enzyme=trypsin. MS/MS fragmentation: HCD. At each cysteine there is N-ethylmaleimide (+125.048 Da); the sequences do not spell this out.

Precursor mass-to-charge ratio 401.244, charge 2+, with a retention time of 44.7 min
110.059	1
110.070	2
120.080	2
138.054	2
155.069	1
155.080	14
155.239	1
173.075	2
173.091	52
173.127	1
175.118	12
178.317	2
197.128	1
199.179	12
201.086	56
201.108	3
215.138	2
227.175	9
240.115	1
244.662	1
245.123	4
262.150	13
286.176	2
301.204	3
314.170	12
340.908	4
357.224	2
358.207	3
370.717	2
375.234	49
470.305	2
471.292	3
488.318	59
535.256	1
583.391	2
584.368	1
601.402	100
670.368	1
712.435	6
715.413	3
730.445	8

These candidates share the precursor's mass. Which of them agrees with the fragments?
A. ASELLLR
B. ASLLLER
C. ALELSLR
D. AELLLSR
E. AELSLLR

Chosen: D (AELLLSR).

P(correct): 0.98
Marked peaks: 601.40 is y5, 488.32 is y4, 201.09 is b2, 173.09 is a2, 375.23 is y3, 262.15 is y2, 199.18 is int(LL-28), 314.17 is b3, 175.12 is y1, 227.18 is int(LL), 730.45 is y6, 712.44 is y6-18, 245.12 is y2-17, 471.29 is y4-17, 358.21 is y3-17, 301.20 is y5^2, 357.22 is y3-18, 470.31 is y4-18, 286.18 is a3, 583.39 is y5-18, 244.66 is y4^2